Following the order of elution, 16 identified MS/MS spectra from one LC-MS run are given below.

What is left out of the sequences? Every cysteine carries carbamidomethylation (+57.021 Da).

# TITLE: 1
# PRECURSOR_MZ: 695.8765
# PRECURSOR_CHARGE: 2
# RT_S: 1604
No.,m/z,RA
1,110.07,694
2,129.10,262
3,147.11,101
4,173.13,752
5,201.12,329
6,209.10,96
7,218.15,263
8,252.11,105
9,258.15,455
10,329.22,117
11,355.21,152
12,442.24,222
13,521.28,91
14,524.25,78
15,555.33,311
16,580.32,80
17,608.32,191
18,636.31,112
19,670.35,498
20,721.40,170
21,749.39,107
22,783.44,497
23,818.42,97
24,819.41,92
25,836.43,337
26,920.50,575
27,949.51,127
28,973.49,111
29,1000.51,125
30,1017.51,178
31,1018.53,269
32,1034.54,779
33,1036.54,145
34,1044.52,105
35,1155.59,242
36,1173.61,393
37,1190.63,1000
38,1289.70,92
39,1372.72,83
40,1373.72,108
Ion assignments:
147.11 → y1
218.15 → y2
355.21 → y3
442.24 → y4
555.33 → y5
670.35 → y6
783.44 → y7
920.50 → y8
1034.54 → y9
1190.63 → y11
1289.70 → y12
201.12 → b2
258.15 → b3
608.32 → b6
721.40 → b7
836.43 → b8
949.51 → b9
1036.54 → b10
1173.61 → b11
129.10 → y1-H2O
1017.51 → y9-NH3
818.42 → b8-H2O
1018.53 → b10-H2O
1155.59 → b11-H2O
173.13 → a2
580.32 → a6
209.10 → internal HA
252.11 → internal NH
110.07 → immonium H
Suggested sequence: TVGVNHIDISHAK [high]
Modifications: none
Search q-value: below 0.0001
From protein: 4-phosphoerythronate dehydrogenase (pdxB, A0A0B7GX89)
Measured neutral mass: 1389.738 Da

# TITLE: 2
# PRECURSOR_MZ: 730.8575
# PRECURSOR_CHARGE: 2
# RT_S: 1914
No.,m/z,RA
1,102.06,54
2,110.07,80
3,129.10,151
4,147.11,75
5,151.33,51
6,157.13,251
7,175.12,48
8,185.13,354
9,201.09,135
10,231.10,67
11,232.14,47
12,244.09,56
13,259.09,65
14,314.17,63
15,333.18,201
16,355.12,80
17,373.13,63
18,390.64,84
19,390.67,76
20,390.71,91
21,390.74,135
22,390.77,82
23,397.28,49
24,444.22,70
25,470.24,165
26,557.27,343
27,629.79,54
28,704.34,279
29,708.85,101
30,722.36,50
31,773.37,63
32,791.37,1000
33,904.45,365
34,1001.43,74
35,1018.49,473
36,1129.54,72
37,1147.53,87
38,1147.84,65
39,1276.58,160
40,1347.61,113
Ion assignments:
147.11 → y1
333.18 → y3
470.24 → y4
557.27 → y5
704.34 → y6
791.37 → y7
1018.49 → y9
1147.53 → y10
1276.58 → y11
1347.61 → y12
185.13 → b2
314.17 → b3
904.45 → b8
129.10 → y1-H2O
773.37 → y7-H2O
444.22 → y8-NH3(2+)
1129.54 → y10-H2O
629.79 → y11-H2O(2+)
157.13 → a2
722.36 → parent-NH3(2+)
201.09 → internal AE
231.10 → internal EE-CO
244.09 → internal EN
259.09 → internal EE
355.12 → internal EEN-H2O
373.13 → internal EEN
102.06 → immonium E
110.07 → immonium H
Suggested sequence: IAEENLSFSHGEK [high]
Modifications: none
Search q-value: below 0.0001
Measured neutral mass: 1459.700 Da

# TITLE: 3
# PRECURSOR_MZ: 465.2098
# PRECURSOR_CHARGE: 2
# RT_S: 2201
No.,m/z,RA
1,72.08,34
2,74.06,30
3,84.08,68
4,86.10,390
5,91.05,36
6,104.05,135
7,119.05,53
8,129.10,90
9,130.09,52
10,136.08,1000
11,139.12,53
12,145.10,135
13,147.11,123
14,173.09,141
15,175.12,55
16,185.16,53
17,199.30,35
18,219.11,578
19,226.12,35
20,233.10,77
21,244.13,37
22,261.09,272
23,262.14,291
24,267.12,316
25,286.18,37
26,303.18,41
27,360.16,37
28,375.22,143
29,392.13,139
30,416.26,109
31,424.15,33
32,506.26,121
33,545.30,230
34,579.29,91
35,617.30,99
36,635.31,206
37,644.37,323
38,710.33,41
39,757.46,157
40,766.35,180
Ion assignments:
147.11 → y1
262.14 → y2
375.22 → y3
506.26 → y4
635.31 → y5
766.35 → y6
424.15 → b3
129.10 → y1-H2O
130.09 → y1-NH3
244.13 → y2-H2O
617.30 → y5-H2O
267.12 → a2
233.10 → internal ME-CO
261.09 → internal ME
360.16 → internal MID
392.13 → internal MEM
84.08 → immonium K-NH3
86.10 → immonium L/I
104.05 → immonium M
136.08 → immonium Y
Suggested sequence: YMEMIDK [high]
Modifications: none
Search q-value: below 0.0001
From protein: Cytoplasmic filament protein A (cfpA, Q9RR47)
Measured neutral mass: 928.405 Da
Likely interfering peptide: TAIVEGLAR, 2+, precursor 465.28. Ions: b2 173.09, y1 175.12, b3 286.18, y4 416.26, y5 545.30, y6 644.37, y7 757.46

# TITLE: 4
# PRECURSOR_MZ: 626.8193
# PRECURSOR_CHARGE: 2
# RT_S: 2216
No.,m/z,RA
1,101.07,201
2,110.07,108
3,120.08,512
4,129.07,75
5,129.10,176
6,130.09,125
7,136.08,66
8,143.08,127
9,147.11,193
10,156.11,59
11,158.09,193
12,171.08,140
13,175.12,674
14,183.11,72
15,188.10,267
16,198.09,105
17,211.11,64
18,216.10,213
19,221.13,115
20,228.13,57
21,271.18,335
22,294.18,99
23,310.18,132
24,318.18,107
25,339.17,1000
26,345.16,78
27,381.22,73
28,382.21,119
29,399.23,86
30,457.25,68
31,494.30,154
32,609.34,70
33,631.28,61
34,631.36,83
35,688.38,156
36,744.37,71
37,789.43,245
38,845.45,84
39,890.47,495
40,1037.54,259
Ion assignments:
147.11 → y1
294.18 → y2
494.30 → y4
631.36 → y5
688.38 → y6
789.43 → y7
890.47 → y8
1037.54 → y9
216.10 → b2
129.10 → y1-H2O
130.09 → y1-NH3
198.09 → b2-H2O
345.16 → b3-H2O
188.10 → a2
110.07 → immonium H
120.08 → immonium F
Suggested sequence: NTFTTGHSLFK [high]
Modifications: none
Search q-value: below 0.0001
Measured neutral mass: 1251.624 Da

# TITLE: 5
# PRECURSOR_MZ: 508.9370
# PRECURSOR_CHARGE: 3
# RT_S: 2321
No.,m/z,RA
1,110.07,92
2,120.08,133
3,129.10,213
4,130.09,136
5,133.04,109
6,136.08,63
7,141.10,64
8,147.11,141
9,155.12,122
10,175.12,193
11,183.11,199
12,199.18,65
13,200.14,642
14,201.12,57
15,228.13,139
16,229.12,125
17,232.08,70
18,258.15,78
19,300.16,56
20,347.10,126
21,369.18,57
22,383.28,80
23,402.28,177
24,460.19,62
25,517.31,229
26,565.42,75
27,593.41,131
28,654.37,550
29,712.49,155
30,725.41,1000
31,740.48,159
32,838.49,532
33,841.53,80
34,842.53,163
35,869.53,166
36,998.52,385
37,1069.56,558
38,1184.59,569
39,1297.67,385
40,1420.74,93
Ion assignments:
175.12 → y1
402.28 → y3
517.31 → y4
654.37 → y5
725.41 → y6
838.49 → y7
998.52 → y8
1069.56 → y9
1184.59 → y10
1297.67 → y11
228.13 → b2
200.14 → a2
201.12 → internal LD-CO
229.12 → internal LD
232.08 → internal AC
300.16 → internal LDA
347.10 → internal DAC
460.19 → internal LDAC
110.07 → immonium H
133.04 → immonium C(cam)
Suggested sequence: NLLDACIAHDVKR [high]
Modifications: only the fixed ones
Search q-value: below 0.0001
From protein: Polysaccharide biosynthesis protein (FUT82_03130, A0A0B7GR84)
Measured neutral mass: 1523.789 Da

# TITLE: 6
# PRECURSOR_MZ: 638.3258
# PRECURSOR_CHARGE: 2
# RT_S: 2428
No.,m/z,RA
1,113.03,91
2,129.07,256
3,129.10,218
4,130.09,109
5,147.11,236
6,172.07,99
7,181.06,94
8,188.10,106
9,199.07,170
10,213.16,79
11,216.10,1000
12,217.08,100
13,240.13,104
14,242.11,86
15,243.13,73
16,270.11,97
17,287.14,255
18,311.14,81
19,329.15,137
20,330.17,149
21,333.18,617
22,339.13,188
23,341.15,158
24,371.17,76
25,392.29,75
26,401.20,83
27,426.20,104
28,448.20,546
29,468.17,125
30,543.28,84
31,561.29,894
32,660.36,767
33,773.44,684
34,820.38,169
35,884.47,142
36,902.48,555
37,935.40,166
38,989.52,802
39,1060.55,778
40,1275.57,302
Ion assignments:
147.11 → y1
333.18 → y3
448.20 → y4
561.29 → y5
660.36 → y6
773.44 → y7
902.48 → y8
989.52 → y9
1060.55 → y10
216.10 → b2
287.14 → b3
129.10 → y1-H2O
130.09 → y1-NH3
543.28 → y5-H2O
884.47 → y8-H2O
199.07 → b2-NH3
270.11 → b3-NH3
188.10 → a2
213.16 → internal LV
217.08 → internal SE
243.13 → internal EL
330.17 → internal SEL
401.20 → internal ASEL
Suggested sequence: TNASELVLDGEK [high]
Modifications: none
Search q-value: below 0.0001
Measured neutral mass: 1274.637 Da

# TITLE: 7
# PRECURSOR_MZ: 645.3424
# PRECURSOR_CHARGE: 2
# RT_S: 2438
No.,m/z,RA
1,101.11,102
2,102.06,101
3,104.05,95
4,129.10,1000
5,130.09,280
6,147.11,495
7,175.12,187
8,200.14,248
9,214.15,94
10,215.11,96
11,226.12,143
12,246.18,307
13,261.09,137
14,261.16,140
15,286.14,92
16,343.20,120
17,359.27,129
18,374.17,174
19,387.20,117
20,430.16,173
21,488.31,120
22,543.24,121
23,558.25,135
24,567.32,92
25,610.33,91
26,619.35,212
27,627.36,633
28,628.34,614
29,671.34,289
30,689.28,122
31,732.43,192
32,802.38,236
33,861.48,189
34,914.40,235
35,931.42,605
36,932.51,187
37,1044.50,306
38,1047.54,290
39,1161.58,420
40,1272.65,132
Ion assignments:
147.11 → y1
246.18 → y2
359.27 → y3
488.31 → y4
619.35 → y5
732.43 → y6
861.48 → y7
932.51 → y8
1047.54 → y9
1161.58 → y10
558.25 → b5
671.34 → b6
802.38 → b7
931.42 → b8
1044.50 → b9
129.10 → y1-H2O
130.09 → y1-NH3
226.12 → b2-NH3
914.40 → b8-NH3
101.11 → a1
261.09 → internal ME
374.17 → internal EIM
430.16 → internal NDAE
102.06 → immonium E
104.05 → immonium M
Suggested sequence: KNDAEIMEIVK [high]
Modifications: none
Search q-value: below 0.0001
Measured neutral mass: 1288.670 Da

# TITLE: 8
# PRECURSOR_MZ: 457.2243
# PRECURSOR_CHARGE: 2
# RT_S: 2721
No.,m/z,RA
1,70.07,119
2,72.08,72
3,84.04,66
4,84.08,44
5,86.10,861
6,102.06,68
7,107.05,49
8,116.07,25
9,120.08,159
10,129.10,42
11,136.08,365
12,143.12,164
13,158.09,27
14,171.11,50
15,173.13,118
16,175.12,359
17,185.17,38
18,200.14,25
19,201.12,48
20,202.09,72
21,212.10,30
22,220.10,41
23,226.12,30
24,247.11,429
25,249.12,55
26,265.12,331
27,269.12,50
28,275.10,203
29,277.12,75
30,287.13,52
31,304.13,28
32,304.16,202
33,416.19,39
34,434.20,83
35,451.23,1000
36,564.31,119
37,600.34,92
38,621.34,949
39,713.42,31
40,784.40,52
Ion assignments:
175.12 → y1
304.16 → y2
451.23 → y3
564.31 → y4
621.34 → y5
784.40 → y6
158.09 → y1-NH3
287.13 → y2-NH3
434.20 → y3-NH3
275.10 → b2-H2O
102.06 → a1
265.12 → a2
143.12 → internal GL-CO
171.11 → internal GL
249.12 → internal FE-CO
277.12 → internal FE
84.04 → immonium E-H2O
86.10 → immonium L/I
120.08 → immonium F
136.08 → immonium Y
Suggested sequence: EYGLFER [high]
Modifications: none
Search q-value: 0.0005
Measured neutral mass: 912.434 Da

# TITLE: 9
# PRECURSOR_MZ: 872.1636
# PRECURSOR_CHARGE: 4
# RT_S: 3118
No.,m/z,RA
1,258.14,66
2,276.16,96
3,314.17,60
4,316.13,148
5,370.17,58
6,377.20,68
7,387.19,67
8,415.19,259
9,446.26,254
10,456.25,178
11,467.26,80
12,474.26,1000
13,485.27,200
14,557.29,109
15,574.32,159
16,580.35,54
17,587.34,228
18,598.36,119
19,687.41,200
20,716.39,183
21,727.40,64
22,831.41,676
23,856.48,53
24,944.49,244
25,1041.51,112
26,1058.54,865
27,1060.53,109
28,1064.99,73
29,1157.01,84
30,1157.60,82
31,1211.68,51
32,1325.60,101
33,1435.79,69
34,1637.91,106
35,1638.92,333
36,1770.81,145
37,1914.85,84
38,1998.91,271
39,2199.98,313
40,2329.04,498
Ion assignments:
276.16 → y2
377.20 → y3
474.26 → y4
587.34 → y5
716.39 → y6
831.41 → y7
944.49 → y8
1058.54 → y9
1157.60 → y10
316.13 → b3
415.19 → b4
1770.81 → b15
1998.91 → b17
2199.98 → b19
2329.04 → b20
258.14 → y2-H2O
456.25 → y4-H2O
1041.51 → y9-NH3
Suggested sequence: NSNVINETNHKEQFDIDSNEVNLDELPTEK [fairly high]
Modifications: none
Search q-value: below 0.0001
From protein: Protein HflC (hflC, A0AAE6M656)
Measured neutral mass: 3484.625 Da

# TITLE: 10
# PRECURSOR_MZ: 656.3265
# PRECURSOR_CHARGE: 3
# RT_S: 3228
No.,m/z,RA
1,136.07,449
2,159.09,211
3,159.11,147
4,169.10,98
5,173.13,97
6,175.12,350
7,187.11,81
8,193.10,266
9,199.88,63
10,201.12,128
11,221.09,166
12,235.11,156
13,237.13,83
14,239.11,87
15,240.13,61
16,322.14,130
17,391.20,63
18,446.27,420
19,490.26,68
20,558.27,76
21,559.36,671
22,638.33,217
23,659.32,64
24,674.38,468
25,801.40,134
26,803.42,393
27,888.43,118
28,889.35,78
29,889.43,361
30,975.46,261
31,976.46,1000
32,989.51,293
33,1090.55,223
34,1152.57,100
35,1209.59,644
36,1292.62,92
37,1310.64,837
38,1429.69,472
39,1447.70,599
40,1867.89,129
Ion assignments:
175.12 → y1
446.27 → y4
559.36 → y5
674.38 → y6
803.42 → y7
989.51 → y8
1152.57 → y9
1209.59 → y10
1310.64 → y11
1447.70 → y12
1867.89 → y16
187.11 → b2
1292.62 → y11-H2O
1429.69 → y12-H2O
169.10 → b2-H2O
240.13 → b3-H2O
159.11 → a2
193.10 → internal GY-CO
221.09 → internal GY
235.11 → internal AY
237.13 → internal VH
239.11 → internal HT
322.14 → internal SAY
136.07 → immonium Y
159.09 → immonium W
Suggested sequence: VSAYVHTGYWEDIGTIR [high]
Modifications: none
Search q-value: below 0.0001
Measured neutral mass: 1965.958 Da

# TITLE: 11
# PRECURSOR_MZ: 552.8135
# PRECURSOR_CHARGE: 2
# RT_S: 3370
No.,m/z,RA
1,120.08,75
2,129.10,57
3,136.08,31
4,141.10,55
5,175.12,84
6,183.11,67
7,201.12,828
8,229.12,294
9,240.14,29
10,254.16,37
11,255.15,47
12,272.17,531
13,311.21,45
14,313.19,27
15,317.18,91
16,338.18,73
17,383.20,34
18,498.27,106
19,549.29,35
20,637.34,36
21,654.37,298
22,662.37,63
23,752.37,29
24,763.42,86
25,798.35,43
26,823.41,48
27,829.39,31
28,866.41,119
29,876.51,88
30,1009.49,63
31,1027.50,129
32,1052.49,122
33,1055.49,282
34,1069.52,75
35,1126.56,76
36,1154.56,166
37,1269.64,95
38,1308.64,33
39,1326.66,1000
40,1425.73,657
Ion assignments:
549.29 → y5
662.37 → y6
763.42 → y7
876.51 → y8
229.12 → b2
129.10 → y1-H2O
201.12 → a2
Suggested sequence: DILTLTDVSK [fairly high]
Modifications: none
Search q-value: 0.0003
Measured neutral mass: 1103.612 Da
Likely interfering peptide: DLVGSIWNDRPEPR, 3+, precursor 551.95. Ions: y1 175.12, y2 272.17, y4 498.27, y5 654.37, y8 1069.52, y10 1269.64, y11 1326.66, y12 1425.73

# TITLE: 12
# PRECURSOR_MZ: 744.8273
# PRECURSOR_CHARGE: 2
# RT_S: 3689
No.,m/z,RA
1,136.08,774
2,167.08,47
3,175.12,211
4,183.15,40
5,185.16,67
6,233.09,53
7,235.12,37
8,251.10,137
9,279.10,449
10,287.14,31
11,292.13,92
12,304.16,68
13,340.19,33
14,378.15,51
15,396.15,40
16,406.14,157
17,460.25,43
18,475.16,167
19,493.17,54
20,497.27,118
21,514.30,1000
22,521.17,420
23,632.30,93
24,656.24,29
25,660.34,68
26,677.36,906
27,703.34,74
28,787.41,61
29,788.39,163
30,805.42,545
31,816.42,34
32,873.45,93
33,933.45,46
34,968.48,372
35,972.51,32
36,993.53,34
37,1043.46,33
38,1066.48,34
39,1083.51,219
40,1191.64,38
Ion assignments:
175.12 → y1
304.16 → y2
514.30 → y4
677.36 → y5
805.42 → y6
968.48 → y7
1083.51 → y8
406.14 → b3
521.17 → b4
287.14 → y2-NH3
497.27 → y4-NH3
660.34 → y5-NH3
787.41 → y6-H2O
788.39 → y6-NH3
1066.48 → y8-NH3
378.15 → a3
493.17 → a4
251.10 → internal YD-CO
279.10 → internal YD
292.13 → internal YQ
340.19 → internal PIE
136.08 → immonium Y
Suggested sequence: [Gln->pyro-Glu]-QMYDYQYPIER [high]
Modifications: cyclisation to pyroglutamate on the N-terminus
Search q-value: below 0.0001
From protein: Cytoplasmic filament protein A (cfpA, Q9RR47)
Measured neutral mass: 1487.640 Da

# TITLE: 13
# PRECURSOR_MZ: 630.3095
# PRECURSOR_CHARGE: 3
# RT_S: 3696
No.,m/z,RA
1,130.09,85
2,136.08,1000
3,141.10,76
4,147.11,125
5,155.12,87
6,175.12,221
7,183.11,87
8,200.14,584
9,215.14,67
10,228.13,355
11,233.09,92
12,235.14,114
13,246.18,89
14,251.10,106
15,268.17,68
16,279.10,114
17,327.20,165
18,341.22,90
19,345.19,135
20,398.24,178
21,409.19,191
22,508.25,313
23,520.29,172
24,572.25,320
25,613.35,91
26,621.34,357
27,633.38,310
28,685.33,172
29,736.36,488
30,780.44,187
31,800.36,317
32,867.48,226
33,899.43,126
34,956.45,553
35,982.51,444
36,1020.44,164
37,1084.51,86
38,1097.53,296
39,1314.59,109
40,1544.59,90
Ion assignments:
175.12 → y1
409.19 → y3
572.25 → y4
685.33 → y5
800.36 → y6
1020.44 → y8
228.13 → b2
327.20 → b3
398.24 → b4
345.19 → y3-CH4SO
508.25 → y4-CH4SO
621.34 → y5-CH4SO
736.36 → y6-CH4SO
899.43 → y7-CH4SO
956.45 → y8-CH4SO
1084.51 → y9-CH4SO
1314.59 → y11-CH4SO
200.14 → a2
215.14 → internal LT
233.09 → internal YS-H2O
251.10 → internal YS
136.08 → immonium Y
Suggested sequence: NIVALTEQGYDLYSM[Oxidation]R [high]
Modifications: oxidation on M15
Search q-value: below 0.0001
Measured neutral mass: 1887.907 Da
Likely interfering peptide: YDDSFITIMR, 2+, precursor 630.80. Ions: b2 279.10, y4 520.29, y5 633.38, y6 780.44, y7 867.48, y8 982.51, y9 1097.53

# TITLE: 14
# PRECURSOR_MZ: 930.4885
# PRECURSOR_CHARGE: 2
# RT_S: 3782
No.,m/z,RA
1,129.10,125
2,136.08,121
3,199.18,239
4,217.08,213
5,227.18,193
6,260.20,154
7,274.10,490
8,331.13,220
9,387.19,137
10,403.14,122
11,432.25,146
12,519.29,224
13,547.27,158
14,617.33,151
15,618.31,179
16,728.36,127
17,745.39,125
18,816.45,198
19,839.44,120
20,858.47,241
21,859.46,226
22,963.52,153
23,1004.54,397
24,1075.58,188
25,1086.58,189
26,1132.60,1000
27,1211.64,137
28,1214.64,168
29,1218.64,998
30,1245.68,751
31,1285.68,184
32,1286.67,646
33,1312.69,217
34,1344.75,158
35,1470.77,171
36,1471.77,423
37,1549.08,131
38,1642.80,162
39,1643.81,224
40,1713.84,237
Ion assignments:
519.29 → y5
1004.54 → y10
1075.58 → y11
1132.60 → y12
1245.68 → y13
1344.75 → y14
387.19 → internal TDAV
403.14 → internal DTDA
Suggested sequence: LDTDAVLGAGTVLDATTAR [fairly high]
Modifications: none
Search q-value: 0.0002
From protein: 2-dehydro-3-deoxyphosphogluconate aldolase/4-hydroxy-2-oxoglutarate aldolase (eda, A0A0B7GWT3)
Measured neutral mass: 1858.962 Da

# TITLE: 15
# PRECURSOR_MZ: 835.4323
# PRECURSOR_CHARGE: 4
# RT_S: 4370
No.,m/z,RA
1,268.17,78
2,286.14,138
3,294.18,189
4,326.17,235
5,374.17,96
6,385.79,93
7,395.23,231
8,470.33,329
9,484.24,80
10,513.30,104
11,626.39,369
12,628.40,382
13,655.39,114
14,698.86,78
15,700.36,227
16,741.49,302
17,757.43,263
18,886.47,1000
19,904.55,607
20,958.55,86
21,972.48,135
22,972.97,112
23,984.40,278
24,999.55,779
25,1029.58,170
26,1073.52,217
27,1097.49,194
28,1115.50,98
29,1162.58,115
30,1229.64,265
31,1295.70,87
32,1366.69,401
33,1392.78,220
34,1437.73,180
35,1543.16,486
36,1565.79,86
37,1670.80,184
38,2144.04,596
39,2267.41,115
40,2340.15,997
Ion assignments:
294.18 → y2
395.23 → y3
700.36 → y6
1229.64 → y11
1366.69 → y12
1437.73 → y13
1565.79 → y14
972.48 → y17(2+)
2144.04 → y19
2340.15 → y21
513.30 → b5
626.39 → b6
757.43 → b7
886.47 → b8
999.55 → b9
326.17 → b3-NH3
268.17 → internal PVA
286.14 → internal VDA
374.17 → internal IME
484.24 → internal PVAES
Suggested sequence: KVDAVIMELPVAESYQQAHSDLTLAAYTFK [fairly high]
Modifications: none
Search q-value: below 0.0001
From protein: ABC transporter, substrate-binding protein, family 3 (FUT82_03680, A0A0B7GX12)
Measured neutral mass: 3337.700 Da
Likely interfering peptide: AGGNEQSQETIPDLYYISAPILK, 3+, precursor 836.43. Ions: y4 470.33, y6 628.40, y7 741.49, y8 904.55, b11 1115.50, y12 1392.78

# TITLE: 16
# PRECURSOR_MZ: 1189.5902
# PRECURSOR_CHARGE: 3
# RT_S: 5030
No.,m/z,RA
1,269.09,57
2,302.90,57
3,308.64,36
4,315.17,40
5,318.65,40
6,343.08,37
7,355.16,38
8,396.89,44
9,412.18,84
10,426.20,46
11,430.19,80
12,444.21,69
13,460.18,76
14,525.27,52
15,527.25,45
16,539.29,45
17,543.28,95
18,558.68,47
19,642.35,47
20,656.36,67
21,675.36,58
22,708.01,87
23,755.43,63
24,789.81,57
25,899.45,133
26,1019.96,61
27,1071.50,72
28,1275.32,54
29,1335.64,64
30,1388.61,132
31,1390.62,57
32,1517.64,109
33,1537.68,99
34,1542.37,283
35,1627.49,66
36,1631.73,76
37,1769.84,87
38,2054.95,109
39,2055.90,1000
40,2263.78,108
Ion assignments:
675.36 → y6
899.45 → y8
1071.50 → y10
1388.61 → y13
1517.64 → y14
2055.90 → y19
315.17 → b4
430.19 → b5
543.28 → b6
656.36 → b7
755.43 → b8
527.25 → y10-H2O(2+)
1019.96 → y19-NH3(2+)
412.18 → b5-H2O
525.27 → b6-H2O
426.20 → internal PQAE
539.29 → internal PQAEI
Suggested sequence: SGAVDIIVVDSVAALTPQAEIEGEMGDSHMGLQAR [fairly high]
Modifications: none
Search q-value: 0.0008
From protein: Protein RecA (recA, A0A0B7H0C5)
Measured neutral mass: 3565.749 Da

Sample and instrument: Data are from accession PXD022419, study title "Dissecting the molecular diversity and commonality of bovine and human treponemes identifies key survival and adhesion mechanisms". Conditions of this sample: organism: Treponema phagedenis; material: cell pellet. Proteolytic enzyme: trypsin. The mass spectrometer was Q Exactive.